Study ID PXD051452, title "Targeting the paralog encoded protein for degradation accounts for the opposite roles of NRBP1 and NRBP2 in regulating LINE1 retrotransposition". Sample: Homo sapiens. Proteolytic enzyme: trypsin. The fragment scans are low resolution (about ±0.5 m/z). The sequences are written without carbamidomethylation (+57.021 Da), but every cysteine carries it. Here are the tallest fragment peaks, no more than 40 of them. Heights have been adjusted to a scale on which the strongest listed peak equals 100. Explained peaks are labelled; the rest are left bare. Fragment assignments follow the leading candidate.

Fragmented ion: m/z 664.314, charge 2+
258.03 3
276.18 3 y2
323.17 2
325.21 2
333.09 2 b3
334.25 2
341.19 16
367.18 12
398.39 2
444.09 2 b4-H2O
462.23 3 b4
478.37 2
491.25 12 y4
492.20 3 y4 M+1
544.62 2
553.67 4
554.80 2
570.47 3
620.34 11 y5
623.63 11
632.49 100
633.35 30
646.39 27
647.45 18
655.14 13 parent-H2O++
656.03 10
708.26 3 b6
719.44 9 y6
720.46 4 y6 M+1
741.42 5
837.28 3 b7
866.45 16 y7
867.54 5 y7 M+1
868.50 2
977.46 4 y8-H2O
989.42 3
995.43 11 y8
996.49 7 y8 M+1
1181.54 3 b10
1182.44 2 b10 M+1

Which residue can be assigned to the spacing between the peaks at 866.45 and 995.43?
A gap of 128.98 fits glutamate (E), residue mass 129.04.

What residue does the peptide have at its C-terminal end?
Lysine [K].

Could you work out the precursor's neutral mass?
The m/z less the proton mass (1.00728), all multiplied by 2, is 1326.613 Da.

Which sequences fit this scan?
M(ox)GQEFVESKEK
Est. probability: 0.99

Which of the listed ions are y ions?
y2, y4, y5, y6, y7 and y8.

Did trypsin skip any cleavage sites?
Missed sites: 1, after K9.